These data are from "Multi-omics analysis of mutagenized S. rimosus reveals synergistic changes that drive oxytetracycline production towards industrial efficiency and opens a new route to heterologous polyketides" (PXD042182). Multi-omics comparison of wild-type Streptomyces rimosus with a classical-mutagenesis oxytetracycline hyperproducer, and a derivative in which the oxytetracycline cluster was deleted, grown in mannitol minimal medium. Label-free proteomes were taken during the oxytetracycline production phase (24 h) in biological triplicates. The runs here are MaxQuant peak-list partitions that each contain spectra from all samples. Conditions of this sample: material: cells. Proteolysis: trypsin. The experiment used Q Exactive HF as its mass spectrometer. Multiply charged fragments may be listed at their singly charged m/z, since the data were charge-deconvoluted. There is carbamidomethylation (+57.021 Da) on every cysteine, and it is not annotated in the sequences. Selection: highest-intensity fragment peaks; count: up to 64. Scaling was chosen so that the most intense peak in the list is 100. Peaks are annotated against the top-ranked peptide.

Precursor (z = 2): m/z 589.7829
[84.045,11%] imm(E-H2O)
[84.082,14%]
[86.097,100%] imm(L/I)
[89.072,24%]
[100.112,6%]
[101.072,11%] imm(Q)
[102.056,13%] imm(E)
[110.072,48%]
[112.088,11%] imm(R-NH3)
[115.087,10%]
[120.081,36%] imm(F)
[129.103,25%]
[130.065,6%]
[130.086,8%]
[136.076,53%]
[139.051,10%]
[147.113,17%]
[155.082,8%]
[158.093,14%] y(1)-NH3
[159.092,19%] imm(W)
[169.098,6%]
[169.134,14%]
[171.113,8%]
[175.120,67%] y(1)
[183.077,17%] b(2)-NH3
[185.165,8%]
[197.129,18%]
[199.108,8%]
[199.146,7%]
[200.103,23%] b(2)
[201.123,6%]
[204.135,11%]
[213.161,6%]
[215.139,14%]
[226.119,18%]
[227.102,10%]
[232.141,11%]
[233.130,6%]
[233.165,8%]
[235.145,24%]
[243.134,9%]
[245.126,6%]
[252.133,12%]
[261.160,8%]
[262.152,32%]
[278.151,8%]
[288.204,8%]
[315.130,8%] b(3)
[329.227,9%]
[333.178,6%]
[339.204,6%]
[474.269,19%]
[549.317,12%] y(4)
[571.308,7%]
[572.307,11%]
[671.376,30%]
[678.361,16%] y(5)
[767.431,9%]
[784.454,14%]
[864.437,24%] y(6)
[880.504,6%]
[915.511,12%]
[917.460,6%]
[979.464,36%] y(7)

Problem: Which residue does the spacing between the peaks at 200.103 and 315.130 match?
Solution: Taking the difference yields 115.027, in agreement with aspartate (D), residue mass 115.027.

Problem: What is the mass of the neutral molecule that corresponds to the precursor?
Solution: The expression (m/z − 1.00728) × 2 evaluates to 1177.551 Da.

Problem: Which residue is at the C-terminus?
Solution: Arginine [R].

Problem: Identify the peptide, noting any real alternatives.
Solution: AQDWELNFR (prob. 0.99)

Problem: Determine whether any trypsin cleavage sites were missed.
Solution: No missed sites.